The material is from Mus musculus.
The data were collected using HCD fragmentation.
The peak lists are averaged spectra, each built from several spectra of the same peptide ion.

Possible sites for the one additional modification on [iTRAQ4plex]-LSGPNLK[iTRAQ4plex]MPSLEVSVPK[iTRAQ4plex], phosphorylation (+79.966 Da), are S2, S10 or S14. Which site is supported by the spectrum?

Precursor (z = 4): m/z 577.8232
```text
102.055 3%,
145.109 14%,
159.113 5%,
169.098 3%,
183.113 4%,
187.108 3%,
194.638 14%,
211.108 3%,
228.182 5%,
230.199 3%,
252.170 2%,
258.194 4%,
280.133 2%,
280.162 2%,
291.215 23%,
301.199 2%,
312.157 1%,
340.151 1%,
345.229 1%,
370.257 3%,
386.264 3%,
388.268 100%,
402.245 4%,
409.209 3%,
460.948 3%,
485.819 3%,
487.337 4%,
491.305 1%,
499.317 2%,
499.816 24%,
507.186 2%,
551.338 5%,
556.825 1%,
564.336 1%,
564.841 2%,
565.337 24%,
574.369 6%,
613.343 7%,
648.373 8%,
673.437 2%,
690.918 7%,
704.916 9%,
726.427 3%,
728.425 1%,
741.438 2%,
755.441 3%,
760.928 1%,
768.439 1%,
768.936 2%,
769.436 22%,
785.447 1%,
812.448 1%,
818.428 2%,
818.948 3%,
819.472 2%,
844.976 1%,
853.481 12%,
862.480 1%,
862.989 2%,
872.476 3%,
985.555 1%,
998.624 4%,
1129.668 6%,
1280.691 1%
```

The peptide is [iTRAQ4plex]-LSGPNLK[iTRAQ4plex]MPS[Phospho]LEVSVPK[iTRAQ4plex]; the site is S10. What is seen for y4 at 574.369, y5 at 673.437 and b12 2+ at 818.428 fits S10 and does not fit S14. b7 2+ at 499.816, b8 2+ at 565.337 and b5 at 613.343 can be matched with the modification on S10, but not with it on S2.

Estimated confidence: very high
Annotation:
immonium E	102.055
cleaved tag	145.109
internal VS-CO	159.113
internal VS-H2O	169.098
internal VS	187.108
y2 2+	194.638
a1	230.199
b1	258.194
y1	291.215
b2	345.229
y2-H2O	370.257
y2	388.268
b3	402.245
y3	487.337
b7-NH3 2+	491.305
b7 2+	499.816
internal PS[Phospho]LE	507.186
b8-NH3 2+	556.825
b8 2+	565.337
y4	574.369
b5	613.343
b10-H3PO4 2+	648.373
y5	673.437
b11-H3PO4 2+	704.916
b6	726.427
internal PNLK[iTRAQ4plex]M	728.425
b12-H3PO4 2+	769.436
y6-NH3	785.447
b12 2+	818.428
b14-H3PO4 2+	862.480
b14-H3PO4 2+ M+1	862.989
b7	998.624
b8	1129.668